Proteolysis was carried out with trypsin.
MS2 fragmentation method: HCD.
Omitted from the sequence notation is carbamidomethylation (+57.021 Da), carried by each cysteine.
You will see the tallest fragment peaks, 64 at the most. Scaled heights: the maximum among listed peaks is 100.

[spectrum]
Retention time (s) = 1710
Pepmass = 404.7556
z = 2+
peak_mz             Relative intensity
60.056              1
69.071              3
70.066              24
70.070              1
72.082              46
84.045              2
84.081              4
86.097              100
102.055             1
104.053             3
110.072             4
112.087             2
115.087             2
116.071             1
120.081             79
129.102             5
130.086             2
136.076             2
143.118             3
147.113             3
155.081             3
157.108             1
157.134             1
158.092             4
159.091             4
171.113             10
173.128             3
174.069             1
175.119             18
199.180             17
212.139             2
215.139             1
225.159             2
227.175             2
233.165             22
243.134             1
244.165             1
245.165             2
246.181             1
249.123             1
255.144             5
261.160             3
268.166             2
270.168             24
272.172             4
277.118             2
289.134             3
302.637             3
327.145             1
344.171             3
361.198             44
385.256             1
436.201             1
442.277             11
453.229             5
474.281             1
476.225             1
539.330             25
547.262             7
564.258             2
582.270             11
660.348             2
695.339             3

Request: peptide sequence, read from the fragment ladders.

For the precursor at m/z 404.7556 in charge state 2+, the neutral mass is 807.497 Da.

y series from the C-terminal end, starting value H2O + H+ (19.018):
y1 175.119: +156.101 = R
y2 272.172: +97.053 = P
y3 385.256: +113.084 = L/I
y4 442.277: +57.021 = G
y5 539.330: +97.053 = P
From the end of the y ladder to the whole peptide (MH+): 269.17 = perhaps L/I + R (order unknown)

That gives [269.17 Da]PGLPR; these steps do not settle the rest. I and L are not distinguished.

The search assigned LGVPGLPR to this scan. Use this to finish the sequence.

269.17 Da is LGV, whose residues add up to 269.174.
Its calculated mass is 807.497 Da, and the precursor gives 807.497.

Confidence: 99%
Matched peaks:
175.119  y1
272.172  y2
385.256  y3
442.277  y4
539.330  y5
270.168  y5²⁺
171.113  b2
157.108  y1-H2O
158.092  y1-NH3
255.144  y2-NH3
143.118  a2
155.081  internal-PG
268.166  internal-PGL
70.066  immonium P
72.082  immonium V
86.097  immonium L/I
112.087  immonium R-NH3